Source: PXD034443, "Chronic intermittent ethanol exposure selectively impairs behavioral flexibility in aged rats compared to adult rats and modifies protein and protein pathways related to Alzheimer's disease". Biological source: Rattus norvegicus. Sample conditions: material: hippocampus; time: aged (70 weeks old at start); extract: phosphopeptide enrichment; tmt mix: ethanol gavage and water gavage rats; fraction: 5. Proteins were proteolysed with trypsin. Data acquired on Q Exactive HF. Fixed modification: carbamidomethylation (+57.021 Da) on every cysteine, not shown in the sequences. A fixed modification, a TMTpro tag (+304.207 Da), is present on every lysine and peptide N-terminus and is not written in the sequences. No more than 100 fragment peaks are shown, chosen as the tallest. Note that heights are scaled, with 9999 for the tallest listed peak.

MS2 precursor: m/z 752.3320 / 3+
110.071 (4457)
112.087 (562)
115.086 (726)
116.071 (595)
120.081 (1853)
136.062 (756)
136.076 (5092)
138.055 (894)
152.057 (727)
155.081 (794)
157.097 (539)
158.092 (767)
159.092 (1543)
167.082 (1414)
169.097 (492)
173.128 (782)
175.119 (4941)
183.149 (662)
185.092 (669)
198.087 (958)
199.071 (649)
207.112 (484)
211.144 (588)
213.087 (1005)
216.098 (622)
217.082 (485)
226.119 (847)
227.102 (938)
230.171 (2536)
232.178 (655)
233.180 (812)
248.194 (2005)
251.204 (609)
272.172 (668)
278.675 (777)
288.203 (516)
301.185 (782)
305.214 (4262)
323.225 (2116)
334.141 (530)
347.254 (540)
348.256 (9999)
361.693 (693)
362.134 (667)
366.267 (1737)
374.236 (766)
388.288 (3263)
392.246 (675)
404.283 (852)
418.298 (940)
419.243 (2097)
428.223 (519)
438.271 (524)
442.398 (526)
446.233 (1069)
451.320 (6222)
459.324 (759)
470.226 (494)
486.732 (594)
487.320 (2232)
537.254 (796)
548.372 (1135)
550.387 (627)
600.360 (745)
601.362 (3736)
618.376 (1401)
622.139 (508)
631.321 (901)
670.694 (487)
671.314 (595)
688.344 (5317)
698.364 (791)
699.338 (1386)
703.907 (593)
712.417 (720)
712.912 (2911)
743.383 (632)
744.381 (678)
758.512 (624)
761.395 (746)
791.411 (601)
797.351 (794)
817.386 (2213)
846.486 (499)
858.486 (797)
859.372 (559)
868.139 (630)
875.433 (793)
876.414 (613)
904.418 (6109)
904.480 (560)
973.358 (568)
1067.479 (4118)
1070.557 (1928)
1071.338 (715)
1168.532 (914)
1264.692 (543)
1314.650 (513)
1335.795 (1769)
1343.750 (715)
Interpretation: S[Phospho]LNCNNTYSEGPDMLR
Confidence in the match: very strong, 99%
Modifications: phosphorylation on S1; Mass error: +1.0 ppm; Matched intensity: 35%; Bonds covered: 11 of 15; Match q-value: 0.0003; Protein: Cadherin, EGF LAG seven-pass G-type receptor 1 (Celsr1, A0ABK0LG69); Position in protein: 2759-2774; Species: Rattus norvegicus; Order taken from the database: S1-N3, P12-D13
Assigned peaks:
ion	m/z
R-NH3 immonium	112.09
Y immonium	136.08
y1-NH3	158.09
y1	175.12
y2	288.20
whole tag	305.21
y3	419.24
b2-H3PO4	487.32
b3-H3PO4	601.36
y5	631.32
y6-NH3	671.31
y6	688.34
b3	699.34
b4-H3PO4	761.40
y7	817.39
b4	859.37
b5-H3PO4	875.43
y8	904.42
y9	1067.48
y10	1168.53